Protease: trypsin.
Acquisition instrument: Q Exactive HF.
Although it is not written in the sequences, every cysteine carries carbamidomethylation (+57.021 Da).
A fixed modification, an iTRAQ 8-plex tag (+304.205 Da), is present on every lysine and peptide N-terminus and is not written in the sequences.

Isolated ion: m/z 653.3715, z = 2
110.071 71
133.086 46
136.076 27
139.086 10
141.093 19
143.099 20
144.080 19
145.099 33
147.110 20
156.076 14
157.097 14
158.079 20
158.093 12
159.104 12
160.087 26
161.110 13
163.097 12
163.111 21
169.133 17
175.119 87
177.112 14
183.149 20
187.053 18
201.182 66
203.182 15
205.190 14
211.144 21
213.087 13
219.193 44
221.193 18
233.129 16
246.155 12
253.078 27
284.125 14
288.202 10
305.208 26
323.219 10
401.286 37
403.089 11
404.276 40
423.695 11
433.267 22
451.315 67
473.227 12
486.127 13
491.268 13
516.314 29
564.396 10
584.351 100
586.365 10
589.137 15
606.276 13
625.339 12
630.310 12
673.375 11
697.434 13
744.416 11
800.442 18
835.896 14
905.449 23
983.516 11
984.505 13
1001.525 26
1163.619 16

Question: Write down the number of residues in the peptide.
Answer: The peptide has 8 residues.

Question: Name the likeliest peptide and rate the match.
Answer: QELDDILR, 0.99

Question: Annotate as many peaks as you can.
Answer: {"y1-NH3": 158.093, "y1": 175.119, "y2": 288.202, "y3": 401.286, "b1": 433.267, "y4": 516.314, "y6": 744.416, "b5": 905.449}